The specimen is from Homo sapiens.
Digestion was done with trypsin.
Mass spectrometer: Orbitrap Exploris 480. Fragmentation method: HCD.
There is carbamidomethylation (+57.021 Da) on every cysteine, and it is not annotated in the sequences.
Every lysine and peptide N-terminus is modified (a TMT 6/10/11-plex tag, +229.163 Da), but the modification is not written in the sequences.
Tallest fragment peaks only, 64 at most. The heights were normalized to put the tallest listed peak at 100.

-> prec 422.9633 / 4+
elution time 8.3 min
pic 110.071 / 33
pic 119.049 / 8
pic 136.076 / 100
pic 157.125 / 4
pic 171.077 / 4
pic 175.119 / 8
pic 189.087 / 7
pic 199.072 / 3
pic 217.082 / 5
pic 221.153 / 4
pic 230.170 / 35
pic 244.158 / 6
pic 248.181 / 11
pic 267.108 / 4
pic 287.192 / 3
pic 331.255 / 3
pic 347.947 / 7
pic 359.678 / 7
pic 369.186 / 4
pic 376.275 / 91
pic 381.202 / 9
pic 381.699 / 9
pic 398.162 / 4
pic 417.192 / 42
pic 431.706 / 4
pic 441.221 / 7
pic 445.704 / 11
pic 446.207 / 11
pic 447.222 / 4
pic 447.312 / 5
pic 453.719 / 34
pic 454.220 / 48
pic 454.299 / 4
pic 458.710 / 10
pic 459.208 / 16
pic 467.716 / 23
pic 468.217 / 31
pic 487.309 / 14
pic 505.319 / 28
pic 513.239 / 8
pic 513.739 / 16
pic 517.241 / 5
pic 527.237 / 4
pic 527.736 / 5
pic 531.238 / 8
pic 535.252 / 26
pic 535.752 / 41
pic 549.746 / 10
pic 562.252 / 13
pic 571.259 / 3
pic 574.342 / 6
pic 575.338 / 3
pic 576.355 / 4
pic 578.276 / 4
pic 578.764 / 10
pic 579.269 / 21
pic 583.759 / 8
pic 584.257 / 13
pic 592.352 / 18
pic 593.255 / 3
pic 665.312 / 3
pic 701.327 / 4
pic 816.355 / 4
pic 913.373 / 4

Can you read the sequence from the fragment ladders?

The uncharged mass of the precursor at m/z 422.9633 (4+) is 1687.824 Da.

y series | from C-terminus | start H2O + H+ (19.018):
y1 376.275: +357.257 = K(+229.16)
y2 505.319: +129.044 = E
y3 592.352: +87.033 = S
End of the y ladder to MH+: 1096.48 = residues not identified by this step

Stepping through the b ions from the N-terminus, beginning from a proton (1.007):
b1 287.192: +286.185 = G with the terminal +229.16
b2 447.222: +160.030 = C(+57.02)
b3 562.252: +115.030 = D

From b 562.252, y 592.352 and the neutral mass: 535.23 = residues not identified by this step

Sequence with mass gaps: GCD[535.23]SEK.

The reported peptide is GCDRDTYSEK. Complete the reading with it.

535.23 Da is RDTY, whose residues add up to 535.239.
Total: 1687.824 Da calculated, 1687.824 Da from the precursor.

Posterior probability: 0.99
Ions assigned: 136.08 immonium Y | 189.09 int DT-28 | 199.07 int DT-18 | 217.08 int DT | 230.17 cleaved tag | 244.16 y2-18^2 | 287.19 b1 | 359.68 b4^2 | 376.28 y1 | 417.19 b5^2 | 447.22 b2 | 458.71 b6-18^2 | 467.72 b6^2 | 468.22 y9^3 | 487.31 y2-18 | 505.32 y2 | 562.25 b3 | 574.34 y3-18 | 583.76 b8-18^2 | 592.35 y3 | 701.33 b4-17 | 816.36 b5-17